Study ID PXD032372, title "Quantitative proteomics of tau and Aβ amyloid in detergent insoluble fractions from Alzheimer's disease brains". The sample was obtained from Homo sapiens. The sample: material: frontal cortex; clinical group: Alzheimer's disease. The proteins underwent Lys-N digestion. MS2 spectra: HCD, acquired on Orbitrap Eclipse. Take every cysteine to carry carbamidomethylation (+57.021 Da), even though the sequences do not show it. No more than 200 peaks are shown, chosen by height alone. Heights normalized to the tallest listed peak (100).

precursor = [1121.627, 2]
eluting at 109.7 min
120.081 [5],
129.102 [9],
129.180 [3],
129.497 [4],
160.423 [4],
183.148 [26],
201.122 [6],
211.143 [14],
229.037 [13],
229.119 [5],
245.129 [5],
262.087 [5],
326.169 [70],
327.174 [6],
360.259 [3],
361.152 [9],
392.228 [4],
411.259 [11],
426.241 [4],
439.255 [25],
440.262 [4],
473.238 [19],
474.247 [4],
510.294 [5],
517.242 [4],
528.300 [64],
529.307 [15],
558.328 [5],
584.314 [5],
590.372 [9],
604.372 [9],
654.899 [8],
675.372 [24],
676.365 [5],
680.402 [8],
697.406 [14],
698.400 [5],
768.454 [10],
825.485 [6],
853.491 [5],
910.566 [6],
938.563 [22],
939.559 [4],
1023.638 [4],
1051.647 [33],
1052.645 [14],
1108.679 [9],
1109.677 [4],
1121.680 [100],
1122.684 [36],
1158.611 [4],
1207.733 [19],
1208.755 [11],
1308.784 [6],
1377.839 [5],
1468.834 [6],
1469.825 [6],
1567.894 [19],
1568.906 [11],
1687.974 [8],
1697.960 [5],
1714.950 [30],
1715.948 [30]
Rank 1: KLIN[Deamidated]GGIAGLIGVTCVFPIDLA
Reliability: 80%
Runners-up: something else [20%]
Precursor neutral mass: 2241.239 Da
Ion assignments: int. PID (326.169) | y5 (528.300) | b11 (1051.647) | b17 (1714.950) | b17 iso1 (1715.948) | int. PI-CO (183.148) | int. PIDL (439.255) | y6 (675.372) | b10 (938.563) | b16 (1567.894) | int. FPID (473.238) | b13 (1207.733) | y5 iso1 (529.307) | int. PI (211.143) | b11 iso1 (1052.645) | b16 iso1 (1568.906) | b8 (768.454) | int. VTC (361.152) | b12 (1108.679) | b13++ (604.372) | b7-NH3 (680.402) | b14++ (654.899) | b9 (825.485) | b14 (1308.784) | a10 (910.566) | int. PID iso1 (327.174) | int. VT (201.122) | b15 (1468.834) | b15 iso1 (1469.825) | b5-NH3 (510.294) | Imm-F (120.081) | int. IN[Deamidated] (229.119) | b17-NH3 (1697.960) | int. FP (245.129) | int. PIDL iso1 (440.262) | b10 iso1 (939.559) | b12 iso1 (1109.677)